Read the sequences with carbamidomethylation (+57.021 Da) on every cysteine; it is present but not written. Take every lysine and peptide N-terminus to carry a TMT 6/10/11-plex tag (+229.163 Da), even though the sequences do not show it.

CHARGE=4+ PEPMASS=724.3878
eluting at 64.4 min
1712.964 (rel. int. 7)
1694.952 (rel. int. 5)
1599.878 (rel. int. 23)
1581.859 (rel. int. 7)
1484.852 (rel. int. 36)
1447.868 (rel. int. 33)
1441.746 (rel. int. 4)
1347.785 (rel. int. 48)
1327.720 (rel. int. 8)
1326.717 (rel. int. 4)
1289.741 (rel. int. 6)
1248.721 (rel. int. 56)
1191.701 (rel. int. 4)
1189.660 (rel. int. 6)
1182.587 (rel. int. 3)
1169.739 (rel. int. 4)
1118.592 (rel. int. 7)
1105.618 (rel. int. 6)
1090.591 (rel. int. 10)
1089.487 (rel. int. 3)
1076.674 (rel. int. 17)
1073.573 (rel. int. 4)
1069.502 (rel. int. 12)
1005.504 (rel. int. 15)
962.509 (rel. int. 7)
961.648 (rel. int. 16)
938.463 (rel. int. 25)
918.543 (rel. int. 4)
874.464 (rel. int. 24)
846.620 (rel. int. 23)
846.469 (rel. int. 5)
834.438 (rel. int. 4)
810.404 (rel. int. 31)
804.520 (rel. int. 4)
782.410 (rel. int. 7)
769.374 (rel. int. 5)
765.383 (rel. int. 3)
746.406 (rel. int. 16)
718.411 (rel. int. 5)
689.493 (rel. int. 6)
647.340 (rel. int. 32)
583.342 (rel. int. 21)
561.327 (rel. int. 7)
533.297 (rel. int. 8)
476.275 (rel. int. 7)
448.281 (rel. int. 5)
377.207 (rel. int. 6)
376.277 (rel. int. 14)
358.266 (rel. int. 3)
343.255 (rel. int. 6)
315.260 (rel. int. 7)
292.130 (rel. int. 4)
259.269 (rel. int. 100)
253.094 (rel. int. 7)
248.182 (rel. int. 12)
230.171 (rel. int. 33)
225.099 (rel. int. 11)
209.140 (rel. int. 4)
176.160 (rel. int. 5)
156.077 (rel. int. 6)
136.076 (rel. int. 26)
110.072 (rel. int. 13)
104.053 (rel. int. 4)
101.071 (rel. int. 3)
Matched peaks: 376.28 = y1, 846.62 = y3, 961.65 = y4, 1076.67 = y5, 1191.70 = y6, 1248.72 = y7, 1347.79 = y8, 1484.85 = y9, 1599.88 = y10, 1712.96 = y11, 377.21 = b1, 476.28 = b2, 533.30 = b3, 647.34 = b4, 810.40 = b5, 938.46 = b6, 1069.50 = b7, 1182.59 = b8, 358.27 = y1-H2O, 1581.86 = y10-H2O, 1694.95 = y11-H2O, 583.34 = b4-CH4SO, 746.41 = b5-CH4SO, 874.46 = b6-CH4SO, 1005.50 = b7-CH4SO, 1118.59 = b8-CH4SO, 765.38 = b11-H2O++, 448.28 = a2, 782.41 = a5, 225.10 = int N(deam)H-CO, 253.09 = int N(deam)H, 292.13 = int YQ, 101.07 = imm. Q, 104.05 = imm. M, 110.07 = imm. H, 136.08 = imm. Y, 230.17 = cleaved tag
Suggested sequence: M(ox)VGNYQMLLN(deam)HVGDDDLKK
Est. probability: 90%
Lower-ranked matches: n/a
Modified residues: oxidation on M1 and deamidation on N10 | Precursor mass error: -2.3 ppm | Cleavages seen: 17 of 18 | Source protein: Uncharacterized protein YvdQ (yvdQ, O06998) | Species: Bacillus subtilis | Measured neutral mass: 2893.522 Da

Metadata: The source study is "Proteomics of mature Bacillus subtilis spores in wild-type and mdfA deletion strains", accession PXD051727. Source species: Bacillus subtilis PY79. Conditions of this sample: strain: PY79; material: mature spores; extract: high pH reversed-phase peptide fraction; fraction: 4. Peptides were generated by digestion with trypsin. Measurements were performed with Orbitrap Fusion as the instrument.